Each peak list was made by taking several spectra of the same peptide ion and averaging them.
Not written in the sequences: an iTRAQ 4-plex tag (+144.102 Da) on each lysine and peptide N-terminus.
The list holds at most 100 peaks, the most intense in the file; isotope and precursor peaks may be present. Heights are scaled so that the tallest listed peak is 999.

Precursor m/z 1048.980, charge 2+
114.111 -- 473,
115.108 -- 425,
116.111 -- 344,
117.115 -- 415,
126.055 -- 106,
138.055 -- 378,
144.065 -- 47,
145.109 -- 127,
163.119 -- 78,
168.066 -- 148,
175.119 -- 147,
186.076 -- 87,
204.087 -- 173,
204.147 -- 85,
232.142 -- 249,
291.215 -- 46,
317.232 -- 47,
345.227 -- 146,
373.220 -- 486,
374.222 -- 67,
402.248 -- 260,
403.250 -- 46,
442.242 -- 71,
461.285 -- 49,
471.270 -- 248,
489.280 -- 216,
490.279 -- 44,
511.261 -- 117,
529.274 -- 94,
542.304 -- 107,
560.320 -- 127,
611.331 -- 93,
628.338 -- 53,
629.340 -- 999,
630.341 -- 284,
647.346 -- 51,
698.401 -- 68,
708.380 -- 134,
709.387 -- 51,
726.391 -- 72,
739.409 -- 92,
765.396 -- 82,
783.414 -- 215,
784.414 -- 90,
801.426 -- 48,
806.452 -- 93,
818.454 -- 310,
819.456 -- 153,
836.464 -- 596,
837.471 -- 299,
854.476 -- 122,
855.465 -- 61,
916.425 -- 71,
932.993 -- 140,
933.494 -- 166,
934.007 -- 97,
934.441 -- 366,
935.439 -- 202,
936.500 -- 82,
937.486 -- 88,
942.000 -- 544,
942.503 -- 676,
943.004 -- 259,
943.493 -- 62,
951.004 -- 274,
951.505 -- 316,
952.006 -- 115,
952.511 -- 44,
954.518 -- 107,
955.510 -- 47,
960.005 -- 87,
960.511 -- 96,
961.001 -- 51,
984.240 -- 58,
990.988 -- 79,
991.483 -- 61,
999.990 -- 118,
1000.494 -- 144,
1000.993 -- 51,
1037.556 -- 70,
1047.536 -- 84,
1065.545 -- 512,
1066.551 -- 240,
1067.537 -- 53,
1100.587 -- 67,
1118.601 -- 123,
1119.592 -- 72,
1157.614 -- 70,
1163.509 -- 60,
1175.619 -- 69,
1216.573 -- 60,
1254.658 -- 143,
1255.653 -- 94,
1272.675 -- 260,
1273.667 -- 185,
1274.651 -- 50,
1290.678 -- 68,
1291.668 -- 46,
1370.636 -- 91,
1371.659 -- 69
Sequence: SIGSAS[Phospho]PGPGQPPLSS[Phospho]PTR (prob. 98%)
Mods: phosphorylation on S6 and phosphorylation on S16
Theoretical neutral mass: 2095.9463 Da
Bond coverage: 9 of 18
Residues the ladder does not order: S6-G8, P9-Q11, P12-S16, P17-T18
Marked peaks: reporter ion (114.111) | reporter ion (115.108) | reporter ion (116.111) | reporter ion (117.115) | whole tag (145.109) | y1 (175.119) | a1 (204.147) | b1 (232.142) | a2 (317.232) | b2 (345.227) | y3 (373.220) | y3 isotope (374.222) | b3 (402.248) | b3 isotope (403.250) | y4-H3PO4 (442.242) | a4 (461.285) | b4-H2O (471.270) | b4 (489.280) | b4 isotope (490.279) | y5-H3PO4 (529.274) | b5-H2O (542.304) | b5 (560.320) | b6-H3PO4 (629.340) | b6-H3PO4 isotope (630.341) | b7-H3PO4 (726.391) | y7-H3PO4 (739.409) | b8-H3PO4 (783.414) | b8-H3PO4 isotope (784.414) | y8-H3PO4 (836.464) | y8-H3PO4 isotope (837.471) | y8-H2O (916.425) | y8 (934.441) | y8 isotope (935.439) | b10-H3PO4 (937.486) | p-H3PO4 2+ (999.990) | p-H3PO4 2+ isotope (1000.494) | p-H3PO4 2+ 2nd isotope (1000.993) | b11-H3PO4 (1065.545) | b11-H3PO4 isotope (1066.551) | b11-H3PO4 2nd isotope (1067.537) | y11-H3PO4 (1118.601) | y11-H3PO4 isotope (1119.592) | y12-H3PO4 (1175.619) | y11 (1216.573) | y13-H3PO4 (1272.675) | y13-H3PO4 isotope (1273.667) | y13-H3PO4 2nd isotope (1274.651)

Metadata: The analysed material came from Mus musculus. Fragmentation by HCD.